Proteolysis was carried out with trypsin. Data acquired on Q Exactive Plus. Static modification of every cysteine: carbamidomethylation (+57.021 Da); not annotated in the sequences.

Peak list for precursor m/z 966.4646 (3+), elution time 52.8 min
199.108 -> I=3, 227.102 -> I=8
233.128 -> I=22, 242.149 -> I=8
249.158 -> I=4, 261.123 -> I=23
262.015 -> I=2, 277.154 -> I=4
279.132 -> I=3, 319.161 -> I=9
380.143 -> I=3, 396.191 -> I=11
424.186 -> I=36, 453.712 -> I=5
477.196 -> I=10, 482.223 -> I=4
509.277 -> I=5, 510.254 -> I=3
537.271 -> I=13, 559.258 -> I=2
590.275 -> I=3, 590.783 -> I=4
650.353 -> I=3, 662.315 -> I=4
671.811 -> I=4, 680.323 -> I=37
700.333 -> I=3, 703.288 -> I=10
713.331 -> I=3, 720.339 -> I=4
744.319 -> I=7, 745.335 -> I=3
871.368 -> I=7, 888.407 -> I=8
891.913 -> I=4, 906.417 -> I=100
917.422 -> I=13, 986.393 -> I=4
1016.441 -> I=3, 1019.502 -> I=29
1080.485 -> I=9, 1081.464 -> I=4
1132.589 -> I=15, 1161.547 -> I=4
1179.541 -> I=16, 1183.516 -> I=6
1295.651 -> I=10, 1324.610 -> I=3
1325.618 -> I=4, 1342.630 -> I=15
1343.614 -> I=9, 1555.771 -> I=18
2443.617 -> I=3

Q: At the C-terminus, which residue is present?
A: It is lysine (K).

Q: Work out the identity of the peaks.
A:
internal-PT: 199.11
internal-PE: 227.10
internal-YP-CO: 233.13
b2: 242.15
internal-YI-CO: 249.16
internal-YP: 261.12
internal-YI: 277.15
y3: 319.16
internal-TYN[Deamidated]: 380.14
internal-YPY: 424.19
y8^2+: 453.71
internal-PTYN[Deamidated]: 477.20
y4: 482.22
y9^2+: 510.25
internal-PYYI: 537.27
internal-PYYIL: 650.35
y6-H2O: 662.32
y6: 680.32
internal-PEPTYN[Deamidated]: 703.29
y8-H2O: 888.41
y8: 906.42
b9: 917.42
y9: 1019.50
b10: 1080.49
y10: 1132.59
b11-H2O: 1161.55
b11: 1179.54
y11: 1295.65
b12-H2O: 1324.61
b12-H2O isotope: 1325.62
y13: 1555.77

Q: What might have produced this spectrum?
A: IQSSEGSLDYVYPYYILPEPTYN[Deamidated]GK (probable, 95%)

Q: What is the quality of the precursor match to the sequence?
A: Expected m/z 966.4638; deviation +0.9 ppm.